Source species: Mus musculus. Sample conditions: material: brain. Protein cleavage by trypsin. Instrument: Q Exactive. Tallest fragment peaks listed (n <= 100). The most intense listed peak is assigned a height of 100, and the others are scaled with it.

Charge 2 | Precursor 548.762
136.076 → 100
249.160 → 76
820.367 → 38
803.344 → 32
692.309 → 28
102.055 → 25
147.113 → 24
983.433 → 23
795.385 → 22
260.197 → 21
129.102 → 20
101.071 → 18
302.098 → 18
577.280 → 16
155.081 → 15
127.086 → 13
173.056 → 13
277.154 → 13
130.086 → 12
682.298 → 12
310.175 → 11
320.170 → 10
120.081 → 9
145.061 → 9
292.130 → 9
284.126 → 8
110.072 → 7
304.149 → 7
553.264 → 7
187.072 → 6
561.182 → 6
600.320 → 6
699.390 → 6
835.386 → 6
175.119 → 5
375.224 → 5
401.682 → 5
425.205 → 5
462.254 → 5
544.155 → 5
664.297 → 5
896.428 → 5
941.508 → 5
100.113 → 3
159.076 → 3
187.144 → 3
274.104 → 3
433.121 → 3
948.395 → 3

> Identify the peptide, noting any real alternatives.
- LYQDSDDLK (99%)

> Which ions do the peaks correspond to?
101.071 imm. Q, 129.102 y_1-H2O, 130.086 y_1-NH3, 136.076 imm. Y, 147.113 y_1, 249.160 a_2, 260.197 y_2, 277.154 b_2, 292.130 int YQ, 375.224 y_3, 401.682 y_7-H2O^2, 433.121 int DSDD, 577.280 y_5, 692.309 y_6, 803.344 y_7-NH3, 820.367 y_7, 983.433 y_8